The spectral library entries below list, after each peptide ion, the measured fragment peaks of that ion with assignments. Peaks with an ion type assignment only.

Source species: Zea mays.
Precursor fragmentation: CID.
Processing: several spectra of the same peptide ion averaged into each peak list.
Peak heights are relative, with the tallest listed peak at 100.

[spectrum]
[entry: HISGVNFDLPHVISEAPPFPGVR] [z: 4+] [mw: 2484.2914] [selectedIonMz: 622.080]
pk 223.152 6 [a2]
pk 251.146 7 [b2]
pk 331.203 6 [y3]
pk 385.215 24 [y7++]
pk 411.229 9 [y4-NH3]
pk 428.254 41 [y4]
pk 494.265 7 [b5]
pk 575.318 13 [y5]
pk 608.307 10 [b6]
pk 609.297 26 [b11++]
pk 655.346 5 [y6-NH3]
pk 658.829 15 [b12++]
pk 672.373 100 [y6]
pk 715.372 12 [b13++]
pk 715.872 15 [b13++ isotope]
pk 749.881 7 [b14-H2O++]
pk 758.886 11 [b14++]
pk 769.426 22 [y7]
pk 814.401 15 [b15-H2O++]
pk 858.926 34 [b16++]
pk 870.396 13 [b8]
pk 983.476 15 [b9]
Certainty: confident, 99%

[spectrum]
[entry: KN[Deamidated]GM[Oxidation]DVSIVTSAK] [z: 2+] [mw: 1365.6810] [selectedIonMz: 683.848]
pk 406.214 37 [y4]
pk 505.296 23 [y5]
pk 523.231 37 [b10-NH3++]
pk 563.197 17 [b5]
pk 619.784 43 [y12++]
pk 674.830 64 [prec-H2O++]
pk 675.322 100 [prec-NH3++]
pk 705.396 52 [y7]
pk 749.308 25 [b7]
pk 798.391 19 [b8-CH4SO]
pk 804.485 46 [y8]
pk 834.383 24 [a8]
pk 844.375 22 [b8-H2O]
pk 862.385 18 [b8]
pk 1123.548 19 [y11]
pk 1203.543 25 [b12-NH3]
pk 1238.582 45 [y12]
Certainty: confident, 99%

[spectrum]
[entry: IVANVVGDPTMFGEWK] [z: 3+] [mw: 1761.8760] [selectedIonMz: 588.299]
pk 333.184 25 [y2]
pk 398.227 17 [b4]
pk 444.218 14 [y3-H2O]
pk 465.172 19 [int MFGE]
pk 469.302 15 [a5]
pk 489.233 14 [y8-H2O++]
pk 497.297 25 [b5]
pk 498.231 18 [y8++]
pk 519.247 41 [y4]
pk 666.312 100 [y5]
pk 768.412 63 [b8]
pk 797.352 97 [y6]
pk 798.367 38 [y6 isotope]
pk 898.393 44 [y7]
pk 995.443 82 [y8]
pk 1149.482 17 [y10-H2O]
pk 1150.495 18 [y10-H2O isotope]
pk 1167.499 25 [y10]
Certainty: confident, 99%

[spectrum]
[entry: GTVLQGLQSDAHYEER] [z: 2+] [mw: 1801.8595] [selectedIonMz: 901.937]
pk 258.138 47 [b3]
pk 371.225 35 [b4]
pk 433.201 23 [y3]
pk 499.277 59 [b5]
pk 596.261 69 [y4]
pk 669.385 34 [b7]
pk 716.819 32 [y12++]
pk 733.315 41 [y5]
pk 773.354 56 [y13++]
pk 773.863 64 [y13++ isotope]
pk 797.444 41 [b8]
pk 804.354 52 [y6]
pk 822.886 53 [y14++]
pk 823.388 73 [y14++ isotope]
pk 892.916 84 [prec-H2O++]
pk 1006.404 94 [y8]
pk 1134.466 100 [y9]
pk 1247.544 20 [y10]
pk 1304.574 71 [y11]
pk 1432.631 18 [y12]
Certainty: confident, 99%

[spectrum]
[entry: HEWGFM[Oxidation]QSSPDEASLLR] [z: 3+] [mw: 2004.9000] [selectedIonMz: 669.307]
pk 402.654 14 [b6++]
pk 450.735 26 [y8++]
pk 466.687 6 [b7++]
pk 494.253 7 [y9++]
pk 501.192 6 [b8-H2O++]
pk 510.199 21 [b4]
pk 544.707 12 [b9-H2O++]
pk 559.349 8 [y5]
pk 657.274 47 [b5]
pk 663.627 7 [prec-NH3+++]
pk 688.392 14 [y6]
pk 740.311 3 [b6-CH4SO]
pk 803.416 15 [y7]
pk 804.303 30 [b6]
pk 900.469 100 [y8]
pk 932.365 11 [b7]
pk 987.496 24 [y9]
pk 1074.531 7 [y10]
pk 1089.403 4 [b9-NH3]
pk 1106.427 8 [b9]
Certainty: fairly confident, 90%
Other possibilities: HEW[Oxidation]GFMQSSPDEASLLR [doubtful, 5%]